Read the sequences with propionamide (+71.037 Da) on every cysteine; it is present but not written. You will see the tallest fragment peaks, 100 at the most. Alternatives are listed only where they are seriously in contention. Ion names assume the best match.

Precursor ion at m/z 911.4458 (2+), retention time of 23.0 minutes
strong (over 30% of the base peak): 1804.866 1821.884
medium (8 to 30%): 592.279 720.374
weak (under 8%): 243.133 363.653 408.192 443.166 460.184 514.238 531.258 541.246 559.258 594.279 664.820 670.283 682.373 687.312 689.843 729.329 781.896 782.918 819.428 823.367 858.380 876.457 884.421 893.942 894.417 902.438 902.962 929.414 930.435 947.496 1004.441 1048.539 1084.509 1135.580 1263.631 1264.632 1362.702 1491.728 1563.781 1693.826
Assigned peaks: y3 = 408.19; b4-NH3 = 443.17; b4 = 460.18; a5 = 531.26; b5-H2O = 541.25; b5 = 559.26; y5 = 592.28; b6-NH3 = 670.28; b6 = 687.31; y6 = 720.37; y15++ = 781.90; y7 = 819.43; b8-NH3 = 858.38; y8 = 876.46; prec-H2O++ = 902.44; b9-NH3 = 929.41; y9 = 947.50; y10 = 1048.54; b11-H2O = 1084.51; y11 = 1135.58; y12 = 1263.63; y13 = 1362.70; y14 = 1491.73; y16 = 1693.83; prec = 1821.88
Call: QMAEVQSTAGVKPSCSK
ID confidence: secure
Competing matches: none
Formula: C74H128N22O27S2
Calculated mass: 1820.8761 Da
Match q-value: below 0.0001
Neutral mass: 1820.877 Da
Stretches of unproven order: P13-S14, C15-K17

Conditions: The sample analysed here came from Homo sapiens. Sample conditions: material: cerebral cortex; clinical group: chronic traumatic encephalopathy; extract: sarkosyl-insoluble fraction. Peptides were produced with trypsin as the protease. Instrument for these spectra: timsTOF Pro.